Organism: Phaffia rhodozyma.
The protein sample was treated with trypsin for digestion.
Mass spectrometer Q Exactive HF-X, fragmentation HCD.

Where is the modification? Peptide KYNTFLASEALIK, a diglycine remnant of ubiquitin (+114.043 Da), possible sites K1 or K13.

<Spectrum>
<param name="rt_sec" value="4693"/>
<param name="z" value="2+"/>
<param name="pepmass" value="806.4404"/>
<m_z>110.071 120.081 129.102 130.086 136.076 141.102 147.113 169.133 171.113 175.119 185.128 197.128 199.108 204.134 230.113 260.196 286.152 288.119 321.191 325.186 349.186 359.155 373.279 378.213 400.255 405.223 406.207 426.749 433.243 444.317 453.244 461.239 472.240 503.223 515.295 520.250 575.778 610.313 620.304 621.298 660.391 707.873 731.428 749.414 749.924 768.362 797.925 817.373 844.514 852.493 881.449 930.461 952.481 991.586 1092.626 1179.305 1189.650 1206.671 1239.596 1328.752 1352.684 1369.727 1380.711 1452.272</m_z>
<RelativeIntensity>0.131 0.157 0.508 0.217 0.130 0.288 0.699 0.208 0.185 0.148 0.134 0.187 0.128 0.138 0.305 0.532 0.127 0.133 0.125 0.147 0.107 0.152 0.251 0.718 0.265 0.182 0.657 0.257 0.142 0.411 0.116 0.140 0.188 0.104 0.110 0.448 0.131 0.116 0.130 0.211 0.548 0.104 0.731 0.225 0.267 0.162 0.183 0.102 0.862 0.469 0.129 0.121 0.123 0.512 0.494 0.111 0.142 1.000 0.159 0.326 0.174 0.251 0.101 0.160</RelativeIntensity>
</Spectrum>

The modification is placed on K1, which gives K(gg)YNTFLASEALIK. It is K1, and not K13, that fits y1 at 147.113, y7 at 731.428 and y8 at 844.514.

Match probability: 99%
Peak assignments:
120.08  Imm-F
129.10  y1-H2O
130.09  y1-NH3
136.08  Imm-Y
147.11  y1
185.13  LA internal
260.20  y2
288.12  ASE internal
359.16  ASEA internal
373.28  y3
378.21  a2
406.21  b2
433.24  TFLA internal
444.32  y4
503.22  b3-NH3
520.25  b3
575.78  b9-H2O^2
620.30  b10^2
621.30  b4
660.39  y6
731.43  y7
768.36  b5
797.93  p-NH3^2
844.51  y8
881.45  b6
952.48  b7
991.59  y9
1092.63  y10
1189.65  y11-NH3
1206.67  y11
1239.60  b10
1352.68  b11
1369.73  y12